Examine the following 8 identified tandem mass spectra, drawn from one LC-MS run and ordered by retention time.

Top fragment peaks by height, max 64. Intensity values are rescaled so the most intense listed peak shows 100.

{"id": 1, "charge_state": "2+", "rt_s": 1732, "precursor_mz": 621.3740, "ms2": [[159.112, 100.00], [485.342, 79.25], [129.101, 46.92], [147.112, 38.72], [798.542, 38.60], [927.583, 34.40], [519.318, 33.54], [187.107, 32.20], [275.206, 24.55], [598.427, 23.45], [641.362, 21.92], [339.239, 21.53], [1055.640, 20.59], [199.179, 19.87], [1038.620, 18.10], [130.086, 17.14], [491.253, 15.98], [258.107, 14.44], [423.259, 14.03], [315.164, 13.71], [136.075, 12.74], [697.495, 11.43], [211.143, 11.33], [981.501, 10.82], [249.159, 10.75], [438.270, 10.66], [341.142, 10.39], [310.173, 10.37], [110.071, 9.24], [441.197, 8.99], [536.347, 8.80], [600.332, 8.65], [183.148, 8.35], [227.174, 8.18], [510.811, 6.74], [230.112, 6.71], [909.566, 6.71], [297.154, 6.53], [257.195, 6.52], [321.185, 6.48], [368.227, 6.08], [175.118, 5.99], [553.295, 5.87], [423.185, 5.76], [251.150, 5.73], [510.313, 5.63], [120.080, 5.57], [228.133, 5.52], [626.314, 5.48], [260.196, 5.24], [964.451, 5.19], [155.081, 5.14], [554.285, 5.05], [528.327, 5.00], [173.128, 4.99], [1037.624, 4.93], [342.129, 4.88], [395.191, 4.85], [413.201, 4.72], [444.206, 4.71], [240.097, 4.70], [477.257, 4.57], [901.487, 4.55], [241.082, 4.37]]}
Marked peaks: 147.11 y1 +K, 275.21 y2 +K, 485.34 y4 +PI, 598.43 y5 +L, 697.50 y6 +V, 798.54 y7 +T, 927.58 y8 +E, 1055.64 y9 +Q, 528.33 y9++, 187.11 b2 +SV, 315.16 b3 +Q, 444.21 b4 +E, 129.10 y1-H2O, 130.09 y1-NH3, 257.20 y2-H2O, 909.57 y8-H2O, 1037.62 y9-H2O, 1038.62 y9-NH3, 519.32 y9-H2O++, 297.15 b3-H2O, 626.31 b6-H2O, 159.11 a2, 183.15 int. LP-CO, 211.14 int. LP, 228.13 int. VQ, 230.11 int. QE-CO, 240.10 int. QE-H2O, 258.11 int. QE, 339.24 int. PIK
Plausible peptides:
1. SVQETVLPIKK: 99%
Precursor error: -4.5 ppm
Explained intensity: 69%
Cleavages seen: 8 of 10
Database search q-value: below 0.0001
Protein: Methyl-CpG-binding protein 2 (MECP2, P51608)

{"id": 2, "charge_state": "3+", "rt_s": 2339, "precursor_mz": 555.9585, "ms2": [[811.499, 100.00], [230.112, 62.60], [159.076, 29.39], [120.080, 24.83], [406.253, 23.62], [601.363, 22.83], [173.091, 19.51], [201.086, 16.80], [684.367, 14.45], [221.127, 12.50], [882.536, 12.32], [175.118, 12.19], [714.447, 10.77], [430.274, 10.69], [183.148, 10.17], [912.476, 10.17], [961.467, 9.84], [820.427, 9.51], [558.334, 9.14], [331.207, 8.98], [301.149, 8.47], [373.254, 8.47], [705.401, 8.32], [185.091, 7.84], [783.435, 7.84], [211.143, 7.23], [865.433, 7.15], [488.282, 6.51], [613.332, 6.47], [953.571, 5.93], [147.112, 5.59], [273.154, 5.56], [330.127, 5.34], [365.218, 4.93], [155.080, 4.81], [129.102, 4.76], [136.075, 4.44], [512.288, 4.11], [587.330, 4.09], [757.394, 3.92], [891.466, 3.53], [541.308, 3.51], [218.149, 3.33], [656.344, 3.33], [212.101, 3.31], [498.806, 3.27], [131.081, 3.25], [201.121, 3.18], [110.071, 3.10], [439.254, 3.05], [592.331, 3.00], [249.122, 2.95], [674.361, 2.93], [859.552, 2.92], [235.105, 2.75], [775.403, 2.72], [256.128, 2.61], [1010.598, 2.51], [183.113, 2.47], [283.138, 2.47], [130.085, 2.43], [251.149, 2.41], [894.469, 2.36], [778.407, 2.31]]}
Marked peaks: 175.12 y1 +R, 331.21 y3 +GV, 430.27 y4 +V, 558.33 y5 +Q, 705.40 y6 +F, 820.43 y7 +D, 891.47 y8 +A, 587.33 b5, 674.36 b6 +S, 775.40 b7 +T, 961.47 b9 +AD, 541.31 y5-NH3, 656.34 b6-H2O, 757.39 b7-H2O, 120.08 immonium F
Plausible peptides:
1. FRVPSSTADFQVGVR: 99%
Precursor error: -5.9 ppm
Explained intensity: 19%
Cleavages seen: 9 of 14
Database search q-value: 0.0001
Protein: 3'-5' exoribonuclease HELZ2 (HELZ2, Q9BYK8)
Likely also present: TGAAPIIDVVR/2 at m/z 556.32, with 159.08 b2, 230.11 b3, 301.15 b4, 373.25 y3, 488.28 y4, 601.36 y5, 714.45 y6, 811.50 y7, 882.54 y8, 953.57 y9, 1010.60 y10

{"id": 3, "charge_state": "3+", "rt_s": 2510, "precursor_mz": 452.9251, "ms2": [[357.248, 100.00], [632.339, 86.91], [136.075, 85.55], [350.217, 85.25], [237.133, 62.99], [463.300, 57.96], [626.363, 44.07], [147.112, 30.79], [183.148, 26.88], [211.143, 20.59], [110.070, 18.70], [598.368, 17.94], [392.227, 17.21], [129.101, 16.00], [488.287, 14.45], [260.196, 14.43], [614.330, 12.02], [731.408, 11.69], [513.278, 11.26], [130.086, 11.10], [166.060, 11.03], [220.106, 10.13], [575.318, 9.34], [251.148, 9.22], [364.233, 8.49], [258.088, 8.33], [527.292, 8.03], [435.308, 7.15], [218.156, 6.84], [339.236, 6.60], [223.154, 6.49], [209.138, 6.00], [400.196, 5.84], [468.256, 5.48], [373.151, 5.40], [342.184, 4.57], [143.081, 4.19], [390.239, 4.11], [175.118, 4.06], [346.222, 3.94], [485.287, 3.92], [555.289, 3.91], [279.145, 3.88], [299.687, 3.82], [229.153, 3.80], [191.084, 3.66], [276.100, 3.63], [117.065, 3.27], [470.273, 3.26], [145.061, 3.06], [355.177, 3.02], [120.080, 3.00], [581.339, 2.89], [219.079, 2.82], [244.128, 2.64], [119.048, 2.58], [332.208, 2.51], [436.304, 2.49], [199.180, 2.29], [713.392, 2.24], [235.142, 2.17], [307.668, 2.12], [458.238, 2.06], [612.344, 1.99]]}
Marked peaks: 147.11 y1 +K, 260.20 y2 +L, 357.25 y3 +P, 488.29 y4 +M, 575.32 y5 +S, 632.34 y6 +G, 731.41 y7 +V, 237.13 b2 +VH, 350.22 b3 +I, 463.30 b4 +L, 626.36 b5 +Y, 129.10 y1-H2O, 130.09 y1-NH3, 339.24 y3-H2O, 614.33 y6-H2O, 307.67 y6-H2O++, 713.39 y7-H2O, 332.21 b3-H2O, 209.14 a2, 435.31 a4, 598.37 a5, 117.07 int. GS-CO, 145.06 int. GS, 183.15 int. PL-CO, 191.08 int. SM-CO, 211.14 int. PL, 219.08 int. SM, 223.15 int. HI-CO, 244.13 int. VGS, 251.15 int. HI, 258.09 int. GSM-H2O, 276.10 int. GSM, 342.18 int. MPL, 364.23 int. HIL, 373.15 int. GSMP, 390.24 int. ILY, 527.29 int. HILY, 110.07 immonium H, 136.08 immonium Y
Plausible peptides:
1. VHILYVGSMPLK: 99%
Precursor error: -7.4 ppm
Explained intensity: 87%
Cleavages seen: 10 of 11
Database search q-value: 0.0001
Protein: Exosome complex component CSL4 (EXOSC1, Q9Y3B2)

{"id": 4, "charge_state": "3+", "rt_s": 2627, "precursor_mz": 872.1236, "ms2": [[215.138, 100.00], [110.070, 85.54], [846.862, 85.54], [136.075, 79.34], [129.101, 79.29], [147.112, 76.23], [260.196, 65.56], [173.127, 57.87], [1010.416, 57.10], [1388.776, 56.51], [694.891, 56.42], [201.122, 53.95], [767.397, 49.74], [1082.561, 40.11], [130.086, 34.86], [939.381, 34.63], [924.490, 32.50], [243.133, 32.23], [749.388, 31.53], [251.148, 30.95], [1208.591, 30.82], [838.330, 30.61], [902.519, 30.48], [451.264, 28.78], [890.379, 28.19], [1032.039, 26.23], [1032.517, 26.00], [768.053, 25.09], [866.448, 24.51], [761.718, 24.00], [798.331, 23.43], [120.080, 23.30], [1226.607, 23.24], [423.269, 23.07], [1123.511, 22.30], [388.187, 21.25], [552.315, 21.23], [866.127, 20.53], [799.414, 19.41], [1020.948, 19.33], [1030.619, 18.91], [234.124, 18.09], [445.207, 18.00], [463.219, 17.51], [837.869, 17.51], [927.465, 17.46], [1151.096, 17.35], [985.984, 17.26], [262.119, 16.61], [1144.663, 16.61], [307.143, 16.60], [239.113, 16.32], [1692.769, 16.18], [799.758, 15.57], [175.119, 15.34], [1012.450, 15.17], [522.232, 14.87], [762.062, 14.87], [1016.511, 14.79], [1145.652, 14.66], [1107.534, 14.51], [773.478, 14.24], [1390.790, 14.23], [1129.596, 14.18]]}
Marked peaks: 147.11 y1 +K, 260.20 y2 +L, 773.48 y7, 902.52 y8 +E, 1030.62 y9 +K, 1144.66 y10 +N, 1388.78 y12 +PF, 694.89 y12++, 924.49 y17++, 1032.04 y20++ +GSA, 1082.56 y21++ +T, 1151.10 y22++ +H, 201.12 b2 +TV, 451.26 b4 +LH, 552.32 b5 +T, 767.40 b8 +GSA, 1226.61 b13, 985.98 b19++, 129.10 y1-H2O, 130.09 y1-NH3, 749.39 b8-H2O, 1107.53 b12-H2O, 1208.59 b13-H2O, 173.13 a2, 423.27 a4, 866.13 precursor-H2O+++, 866.45 precursor-NH3+++, 234.12 int. FN-CO, 239.11 int. HT, 251.15 int. LH, 262.12 int. FN, 110.07 immonium H, 120.08 immonium F
Plausible peptides:
1. TVLHTGSAPSSSTPFNKEELSAILK: 99%
Precursor error: -6.1 ppm
Explained intensity: 57%
Cleavages seen: 13 of 24
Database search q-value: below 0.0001
Protein: Chromodomain-helicase-DNA-binding protein 1 (CHD1, O14646)
Likely also present: EIYGINFSPNGYHIATGSGDNTC[Carbamidomethyl]K/3 at m/z 872.39, with 243.13 b2, 307.14 y2, 463.22 b4, 522.23 y4, 939.38 y9, 1010.42 y10, 1123.51 y11

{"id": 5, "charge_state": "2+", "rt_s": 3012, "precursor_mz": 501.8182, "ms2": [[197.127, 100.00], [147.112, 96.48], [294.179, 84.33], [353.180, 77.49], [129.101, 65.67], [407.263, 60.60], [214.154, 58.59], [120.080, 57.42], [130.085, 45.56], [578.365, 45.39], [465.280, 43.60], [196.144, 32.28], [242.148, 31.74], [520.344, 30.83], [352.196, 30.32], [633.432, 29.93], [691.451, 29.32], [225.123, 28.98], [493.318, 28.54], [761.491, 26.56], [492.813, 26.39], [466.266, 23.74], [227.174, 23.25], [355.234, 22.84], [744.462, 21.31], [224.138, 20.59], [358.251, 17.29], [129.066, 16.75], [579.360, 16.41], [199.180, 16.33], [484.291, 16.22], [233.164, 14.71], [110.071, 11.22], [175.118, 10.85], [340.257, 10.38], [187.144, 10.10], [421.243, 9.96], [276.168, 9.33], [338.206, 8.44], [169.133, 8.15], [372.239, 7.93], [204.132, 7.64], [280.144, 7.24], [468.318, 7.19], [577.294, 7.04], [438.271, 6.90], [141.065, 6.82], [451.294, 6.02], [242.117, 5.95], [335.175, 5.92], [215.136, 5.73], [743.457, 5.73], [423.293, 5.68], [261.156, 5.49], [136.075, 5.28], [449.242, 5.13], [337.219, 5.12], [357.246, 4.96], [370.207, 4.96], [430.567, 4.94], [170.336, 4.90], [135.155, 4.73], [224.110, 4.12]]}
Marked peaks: 147.11 y1 +K, 294.18 y2 +F, 407.26 y3 +L, 520.34 y4 +I, 633.43 y5 +L, 761.49 y6 +Q, 242.15 b2 +QL, 370.21 b3 +Q, 129.10 y1-H2O, 130.09 y1-NH3, 276.17 y2-H2O, 744.46 y6-NH3, 224.14 b2-H2O, 225.12 b2-NH3, 352.20 b3-H2O, 353.18 b3-NH3, 465.28 b4-H2O, 466.27 b4-NH3, 578.37 b5-H2O, 691.45 b6-H2O, 214.15 a2, 492.81 precursor-H2O++, 199.18 int. LI-CO, 227.17 int. LI, 233.16 int. LF-CO, 261.16 int. LF, 340.26 int. LIL, 355.23 int. LQL, 468.32 int. LQLI, 120.08 immonium F, 493.32 precursor-H2O++ iso1
Plausible peptides:
1. QLQLILFK: 99%
Precursor error: -5.5 ppm
Explained intensity: 74%
Cleavages seen: 6 of 7
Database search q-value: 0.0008
Protein: [F-actin]-monooxygenase MICAL2 (MICAL2, O94851)

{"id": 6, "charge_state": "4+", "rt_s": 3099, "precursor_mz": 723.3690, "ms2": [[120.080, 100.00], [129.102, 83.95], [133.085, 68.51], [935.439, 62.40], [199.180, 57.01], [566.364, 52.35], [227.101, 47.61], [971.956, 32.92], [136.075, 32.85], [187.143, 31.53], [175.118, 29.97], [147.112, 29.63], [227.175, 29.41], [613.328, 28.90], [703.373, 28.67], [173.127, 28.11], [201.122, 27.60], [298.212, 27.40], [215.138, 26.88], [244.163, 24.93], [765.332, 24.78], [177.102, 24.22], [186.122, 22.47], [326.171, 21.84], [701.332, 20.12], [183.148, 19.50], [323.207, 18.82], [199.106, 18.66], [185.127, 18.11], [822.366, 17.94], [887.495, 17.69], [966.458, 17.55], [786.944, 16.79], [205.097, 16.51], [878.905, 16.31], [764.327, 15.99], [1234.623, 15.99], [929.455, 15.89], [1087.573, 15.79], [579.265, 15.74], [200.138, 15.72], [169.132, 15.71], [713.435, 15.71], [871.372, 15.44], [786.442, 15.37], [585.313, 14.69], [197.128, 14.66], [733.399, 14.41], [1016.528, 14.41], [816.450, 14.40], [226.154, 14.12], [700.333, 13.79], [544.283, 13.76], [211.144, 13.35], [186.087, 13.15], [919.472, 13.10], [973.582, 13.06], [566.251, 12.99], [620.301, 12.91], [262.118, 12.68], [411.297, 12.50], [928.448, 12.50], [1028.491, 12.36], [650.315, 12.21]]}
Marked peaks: 175.12 y1 +R, 703.37 y6, 816.45 y7 +I, 887.50 y8 +A, 1016.53 y9 +E, 1087.57 y10 +A, 544.28 y10++, 1234.62 y11 +M[Oxidation], 215.14 b2 +LT, 197.13 b2-H2O, 929.46 b18-NH3++, 187.14 a2, 120.08 immonium F
Plausible peptides:
1. LTLGKPLGEGC[Carbamidomethyl]FGQVVM[Oxidation]AEAIGIDKDR: 90%
Precursor error: -9.0 ppm
Explained intensity: 22%
Cleavages seen: 8 of 26
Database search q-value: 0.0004
Protein: Fibroblast growth factor receptor 3 (FGFR3, P22607)

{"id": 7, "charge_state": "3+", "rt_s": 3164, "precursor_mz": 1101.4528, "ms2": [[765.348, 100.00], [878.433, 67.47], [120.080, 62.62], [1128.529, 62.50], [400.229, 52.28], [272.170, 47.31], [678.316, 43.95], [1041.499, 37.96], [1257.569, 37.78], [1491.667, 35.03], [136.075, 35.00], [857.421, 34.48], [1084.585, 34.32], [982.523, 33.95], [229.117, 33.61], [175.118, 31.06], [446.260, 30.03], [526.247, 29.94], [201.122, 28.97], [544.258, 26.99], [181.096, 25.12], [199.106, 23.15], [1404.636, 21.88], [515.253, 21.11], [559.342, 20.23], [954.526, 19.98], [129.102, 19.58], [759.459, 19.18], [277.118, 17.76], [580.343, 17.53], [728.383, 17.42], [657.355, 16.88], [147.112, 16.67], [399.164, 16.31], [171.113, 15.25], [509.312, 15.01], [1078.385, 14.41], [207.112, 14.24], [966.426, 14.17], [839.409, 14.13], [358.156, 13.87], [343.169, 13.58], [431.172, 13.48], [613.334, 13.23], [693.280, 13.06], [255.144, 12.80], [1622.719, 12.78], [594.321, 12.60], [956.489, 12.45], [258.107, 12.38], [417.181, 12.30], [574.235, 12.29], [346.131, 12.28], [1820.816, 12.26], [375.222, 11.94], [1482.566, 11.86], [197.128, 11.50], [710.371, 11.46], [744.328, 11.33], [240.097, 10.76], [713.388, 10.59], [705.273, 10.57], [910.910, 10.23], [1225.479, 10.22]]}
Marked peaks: 175.12 y1 +R, 272.17 y2 +P, 400.23 y3 +Q, 515.25 y4 +D, 678.32 y5 +Y, 765.35 y6 +S, 878.43 y7 +L, 1041.50 y8 +Y, 1128.53 y9 +S, 1257.57 y10 +E, 1404.64 y11 +F, 1491.67 y12 +S, 1622.72 y13 +M, 1820.82 y15 +PT, 910.91 y15++, 229.12 b2 +VE, 358.16 b3 +E, 574.24 b5 +TD, 705.27 b6 +M, 1078.39 b9 +EDE, 1482.57 b12 +FEQ, 255.14 y2-NH3, 966.43 y16-NH3++, 201.12 a2, 171.11 int. PT-CO, 181.10 int. PT-H2O, 199.11 int. PT, 240.10 int. EQ-H2O, 258.11 int. EQ, 277.12 int. EF, 417.18 int. PTMS, 120.08 immonium F, 136.08 immonium Y
Plausible peptides:
1. VEETDMEDEFEQPTMSFESYLSYDQPR: 99%
Precursor error: -6.8 ppm
Explained intensity: 63%
Cleavages seen: 19 of 26
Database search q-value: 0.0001
Protein: Elongin-A (ELOA, Q14241)

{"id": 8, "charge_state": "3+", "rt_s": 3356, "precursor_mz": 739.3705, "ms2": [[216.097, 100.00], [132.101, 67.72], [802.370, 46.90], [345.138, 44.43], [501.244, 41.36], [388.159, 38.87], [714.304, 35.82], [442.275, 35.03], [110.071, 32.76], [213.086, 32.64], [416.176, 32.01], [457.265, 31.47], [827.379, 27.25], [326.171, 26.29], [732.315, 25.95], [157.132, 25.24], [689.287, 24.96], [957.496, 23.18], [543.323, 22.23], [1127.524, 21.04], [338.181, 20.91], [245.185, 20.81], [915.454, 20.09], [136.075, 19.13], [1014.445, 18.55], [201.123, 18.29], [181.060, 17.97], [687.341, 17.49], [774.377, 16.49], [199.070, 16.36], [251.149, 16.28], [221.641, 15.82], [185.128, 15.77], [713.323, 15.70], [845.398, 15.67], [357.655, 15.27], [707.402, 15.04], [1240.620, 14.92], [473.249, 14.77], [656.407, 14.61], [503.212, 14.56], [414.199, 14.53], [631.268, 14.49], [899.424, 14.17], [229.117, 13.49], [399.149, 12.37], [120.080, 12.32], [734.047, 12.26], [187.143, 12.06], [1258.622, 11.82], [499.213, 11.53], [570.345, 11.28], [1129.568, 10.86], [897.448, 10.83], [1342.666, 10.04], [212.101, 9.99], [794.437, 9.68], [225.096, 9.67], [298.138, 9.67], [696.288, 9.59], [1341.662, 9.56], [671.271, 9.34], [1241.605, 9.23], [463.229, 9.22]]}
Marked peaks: 132.10 y1 +L, 245.19 y2 +L, 457.27 y4 +PD, 570.35 y5 +L, 707.40 y6 +H, 794.44 y7 +S, 957.50 y8 +Y, 1258.62 y11 +DSV, 216.10 b2 +SQ, 345.14 b3 +E, 416.18 b4 +A, 503.21 b5 +S, 631.27 b6 +Q, 732.32 b7 +T, 845.40 b8 +L, 1240.62 y11-H2O, 199.07 b2-NH3, 399.15 b4-NH3, 714.30 b7-H2O, 827.38 b8-H2O, 1241.61 b12-H2O, 201.12 int. LD-CO, 213.09 int. PD, 225.10 int. SH, 229.12 int. LD, 251.15 int. HL, 326.17 int. LPD, 338.18 int. SHL, 388.16 int. YSH, 463.23 int. HLPD, 501.24 int. YSHL, 110.07 immonium H, 136.08 immonium Y
Plausible peptides:
1. SQEASQTLLDSVYSHLPDLL: 99%
Precursor error: -5.0 ppm
Explained intensity: 62%
Cleavages seen: 15 of 19
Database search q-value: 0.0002
Protein: Tumor necrosis factor receptor superfamily member 21 (TNFRSF21, O75509)

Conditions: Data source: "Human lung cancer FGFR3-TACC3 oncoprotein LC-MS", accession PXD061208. The sample under study is from Homo sapiens. Sample conditions: strain: A549; material: cell lysate immunoprecipitate; extract: anti-FLAG immunoprecipitation. Proteolytic enzyme: trypsin. The peptide ions were fragmented by HCD; the mass spectrometer was Orbitrap Exploris 480.